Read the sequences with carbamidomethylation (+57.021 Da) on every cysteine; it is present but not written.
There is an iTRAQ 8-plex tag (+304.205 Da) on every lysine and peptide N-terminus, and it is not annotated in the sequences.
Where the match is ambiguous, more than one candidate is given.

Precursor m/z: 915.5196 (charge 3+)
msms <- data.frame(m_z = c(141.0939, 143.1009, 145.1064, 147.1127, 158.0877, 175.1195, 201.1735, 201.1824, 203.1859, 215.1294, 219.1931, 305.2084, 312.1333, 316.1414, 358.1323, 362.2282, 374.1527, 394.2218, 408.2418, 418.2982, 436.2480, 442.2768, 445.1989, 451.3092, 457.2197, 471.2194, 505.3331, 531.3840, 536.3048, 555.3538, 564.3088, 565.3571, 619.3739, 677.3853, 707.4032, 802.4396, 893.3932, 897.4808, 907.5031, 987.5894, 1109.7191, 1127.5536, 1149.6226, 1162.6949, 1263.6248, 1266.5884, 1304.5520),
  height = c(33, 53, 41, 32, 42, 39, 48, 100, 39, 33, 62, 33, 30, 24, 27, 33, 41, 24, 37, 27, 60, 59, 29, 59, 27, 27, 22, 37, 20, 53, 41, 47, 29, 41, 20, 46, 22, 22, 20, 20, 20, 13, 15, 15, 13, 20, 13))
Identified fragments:
cleaved tag: 305.2084
b1: 436.2480
y1: 451.3092
a2: 536.3048
b4^2: 555.3538
b2: 564.3088
y2: 565.3571
b3: 677.3853
y7: 1149.6226
Best match: MQLKPM[Oxidation]EINPEMLNK (prob. 85%) or MQLKPMEINPEM[Oxidation]LNK (prob. 15%)
Precursor error: +6.1 ppm; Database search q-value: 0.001; Taxon: Rattus norvegicus; Measured neutral mass: 2743.537 Da; Stretches of unproven order: P5-I8, N9-L13

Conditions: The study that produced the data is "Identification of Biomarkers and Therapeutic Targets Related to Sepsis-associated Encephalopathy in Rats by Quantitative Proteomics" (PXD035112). Sampled organism(s): Rattus norvegicus. Conditions of this sample: strain: Sprague-Dawley; material: whole brain tissue; time: 24 h after surgery; mixed groups: cecal ligation and puncture sepsis and sham surgery. The digesting enzyme was trypsin. Instrument of acquisition: TripleTOF 5600.